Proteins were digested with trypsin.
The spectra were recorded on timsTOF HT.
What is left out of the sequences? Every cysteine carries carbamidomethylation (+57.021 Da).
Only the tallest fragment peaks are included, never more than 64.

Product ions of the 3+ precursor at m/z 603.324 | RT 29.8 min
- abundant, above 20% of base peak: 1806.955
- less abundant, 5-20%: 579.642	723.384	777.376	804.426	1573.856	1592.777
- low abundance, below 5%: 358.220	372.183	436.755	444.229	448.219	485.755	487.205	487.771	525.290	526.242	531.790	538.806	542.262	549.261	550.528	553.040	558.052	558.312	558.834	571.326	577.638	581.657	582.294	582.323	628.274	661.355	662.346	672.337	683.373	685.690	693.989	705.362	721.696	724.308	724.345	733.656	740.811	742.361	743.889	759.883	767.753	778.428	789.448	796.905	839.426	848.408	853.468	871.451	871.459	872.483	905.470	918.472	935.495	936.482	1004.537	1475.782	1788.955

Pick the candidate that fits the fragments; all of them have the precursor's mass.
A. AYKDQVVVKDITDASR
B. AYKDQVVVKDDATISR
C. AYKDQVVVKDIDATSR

AYKDQVVVKDITDASR (A).

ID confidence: 0.99
Marked peaks: {"y8-H2O++": 444.23, "y4": 448.22, "y14+++": 525.29, "y5": 549.26, "y15+++": 579.64, "y6": 662.35, "b6": 705.36, "y13++": 723.38, "y7": 777.38, "y14-H2O++": 778.43, "b7": 804.43, "y8": 905.47, "y9": 1004.54, "b13": 1475.78, "y14": 1573.86}